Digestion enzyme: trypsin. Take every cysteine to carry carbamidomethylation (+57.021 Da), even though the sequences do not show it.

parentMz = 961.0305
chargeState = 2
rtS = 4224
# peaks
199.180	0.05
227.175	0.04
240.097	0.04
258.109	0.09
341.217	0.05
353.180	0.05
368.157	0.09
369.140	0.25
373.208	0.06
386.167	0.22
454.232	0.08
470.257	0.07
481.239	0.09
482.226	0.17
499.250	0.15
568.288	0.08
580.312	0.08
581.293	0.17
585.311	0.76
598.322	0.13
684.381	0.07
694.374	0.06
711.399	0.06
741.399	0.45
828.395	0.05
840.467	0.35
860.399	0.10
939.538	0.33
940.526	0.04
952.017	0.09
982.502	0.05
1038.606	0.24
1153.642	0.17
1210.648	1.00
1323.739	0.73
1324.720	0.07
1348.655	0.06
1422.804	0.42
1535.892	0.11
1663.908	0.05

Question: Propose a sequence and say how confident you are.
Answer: QEQIVLGDVVVGVPQQGR
Match probability: 99%
Alternatives: none in contention

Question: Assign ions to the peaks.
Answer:
240.097 → b2-H2O+
258.109 → b2+
341.217 → internal QIV
368.157 → b3-H2O+
369.140 → b3-NH3+
386.167 → b3+
470.257 → internal EQIV
481.239 → b4-H2O+
482.226 → b4-NH3+
499.250 → b4+
568.288 → y5-NH3+
580.312 → b5-H2O+
581.293 → b5-NH3+
585.311 → y5+
598.322 → b5+
684.381 → y6+
694.374 → b6-NH3+
711.399 → b6+
741.399 → y7+
840.467 → y8+
939.538 → y9+
952.017 → precursor-H2O++
1038.606 → y10+
1153.642 → y11+
1210.648 → y12+
1323.739 → y13+
1422.804 → y14+
1535.892 → y15+

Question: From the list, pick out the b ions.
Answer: b2, b3, b4, b5 and b6.